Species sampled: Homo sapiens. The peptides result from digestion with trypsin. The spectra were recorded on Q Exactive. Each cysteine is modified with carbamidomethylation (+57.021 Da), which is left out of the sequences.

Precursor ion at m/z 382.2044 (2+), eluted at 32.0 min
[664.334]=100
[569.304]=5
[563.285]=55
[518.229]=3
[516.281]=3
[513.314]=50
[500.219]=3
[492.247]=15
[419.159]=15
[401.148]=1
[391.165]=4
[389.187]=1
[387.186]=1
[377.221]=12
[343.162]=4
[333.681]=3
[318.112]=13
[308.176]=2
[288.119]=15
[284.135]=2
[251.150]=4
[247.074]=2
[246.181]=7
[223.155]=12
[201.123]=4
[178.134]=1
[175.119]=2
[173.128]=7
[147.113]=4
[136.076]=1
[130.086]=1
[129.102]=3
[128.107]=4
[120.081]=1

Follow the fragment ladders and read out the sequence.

With a charge of 2+, the precursor at m/z 382.2044 amounts to 762.394 Da as a neutral molecule.

Start at 19.018 (water plus a proton) and follow the y series from the C-terminus:
y1 147.113: +128.095 = K
y2 246.181: +99.068 = V
y3 377.221: +131.040 = M
y4 492.247: +115.026 = D
y5 563.285: +71.038 = A
y6 664.334: +101.049 = T
Remainder from the last y ion to MH+: 99.07 = V

b series, reading in from the N-terminus, initial value a proton (1.007):
b2 201.123: +200.116 = possibly L/I + S, or T + V
b(n) 387.186: +186.063 = possibly W, or A + D, or E + G
b(n) 518.229: +131.043 = M
Spacing between the final b ion and MH+ minus water: 227.16 = possibly K + V

Peptide: VTADMVK | calculated mass: 762.395 Da.

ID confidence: firm
Labelled peaks: {"y6+": 664.334, "y5+": 563.285, "TAD internal": 288.119, "TADM internal": 419.159, "y4+": 492.247, "ADM internal": 318.112, "y3+": 377.221, "a2+": 173.128, "y2+": 246.181, "b2+": 201.123, "y1+": 147.113, "b5+": 518.229, "b5-H2O+": 500.219, "y1-H2O+": 129.102, "DM internal": 247.074, "b4+": 387.186, "y1-NH3+": 130.086}